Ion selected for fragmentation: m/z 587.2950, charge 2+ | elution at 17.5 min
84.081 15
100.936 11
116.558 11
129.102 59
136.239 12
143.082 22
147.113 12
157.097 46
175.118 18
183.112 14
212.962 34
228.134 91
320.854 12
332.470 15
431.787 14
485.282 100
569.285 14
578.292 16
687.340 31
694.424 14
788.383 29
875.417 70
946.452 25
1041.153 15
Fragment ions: 175.118 = y1 +R, 485.282 = y5, 687.340 = y7 +SD, 788.383 = y8 +T, 875.417 = y9 +S, 946.452 = y10 +A, 157.097 = b2 +GV, 228.134 = b3 +A, 129.102 = a2, 578.292 = precursor-H2O^2, 143.082 = internal AA
Proposed sequence: GVAASTSDPAAAR
Certainty: 99%
Other candidates: nothing close
Modifications: none
Formula: C47H80N16O19
Precursor error: -2.7 ppm
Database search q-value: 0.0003
Protein match: Talin 2 (TLN2, F1MQI1)
Residues: 1150-1162
Species: Bos taurus
Observed mass: 1172.575 Da
Stretches of unproven order: G1-V2, S7-D8, P9-A12

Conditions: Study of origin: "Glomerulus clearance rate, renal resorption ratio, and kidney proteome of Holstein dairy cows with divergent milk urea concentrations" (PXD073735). The origin of the sample is Bos taurus. Experimental condition: strain: German Holstein; material: kidney cortex and medulla; medium: total mixed ration, 15% crude protein. Proteins were cut into peptides with trypsin. The peptides were measured on Q Exactive HF.